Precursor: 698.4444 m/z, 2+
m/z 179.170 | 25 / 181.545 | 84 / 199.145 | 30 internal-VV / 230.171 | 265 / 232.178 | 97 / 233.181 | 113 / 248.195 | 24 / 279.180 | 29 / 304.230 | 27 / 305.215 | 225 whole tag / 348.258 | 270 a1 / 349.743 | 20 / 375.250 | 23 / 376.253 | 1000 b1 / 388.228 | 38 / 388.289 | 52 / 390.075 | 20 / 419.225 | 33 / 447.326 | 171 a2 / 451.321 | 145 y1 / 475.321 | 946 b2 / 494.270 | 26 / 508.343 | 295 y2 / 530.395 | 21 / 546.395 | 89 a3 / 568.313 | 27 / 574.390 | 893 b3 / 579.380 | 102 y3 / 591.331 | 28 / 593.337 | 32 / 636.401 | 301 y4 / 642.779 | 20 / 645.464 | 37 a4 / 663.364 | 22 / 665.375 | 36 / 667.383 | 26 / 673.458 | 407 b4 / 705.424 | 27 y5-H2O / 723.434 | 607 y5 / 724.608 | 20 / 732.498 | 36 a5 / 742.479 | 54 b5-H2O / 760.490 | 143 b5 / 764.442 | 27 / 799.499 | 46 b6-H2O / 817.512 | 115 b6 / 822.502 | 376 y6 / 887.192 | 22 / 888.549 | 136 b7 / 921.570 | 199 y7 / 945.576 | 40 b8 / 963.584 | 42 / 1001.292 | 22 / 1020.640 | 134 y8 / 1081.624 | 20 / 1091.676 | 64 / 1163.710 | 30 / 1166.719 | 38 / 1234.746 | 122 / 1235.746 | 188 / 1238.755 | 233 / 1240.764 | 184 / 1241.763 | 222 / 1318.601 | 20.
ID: [+304.2071]-AVVVSGAGK[+304.2071] [99%]
Calculated mass: 1394.8742 Da
Explained intensity: 74%
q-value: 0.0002
Source protein: Delta(3,5)-Delta(2,4)-dienoyl-CoA isomerase, mitochondrial (Ech1, O35459)
Location: 103-111
Measured neutral mass: 1394.874 Da
Order not fixed by the main ion series: none

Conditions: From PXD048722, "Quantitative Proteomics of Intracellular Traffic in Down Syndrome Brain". The sample was obtained from Mus musculus. Sample details: strain: Ts65Dn x B6C3F1 offspring; material: cerebral cortex synaptic fraction; extract: Triton-insoluble synaptic fraction. The peptides come from proteins digested with trypsin. Instrument used: Orbitrap Fusion.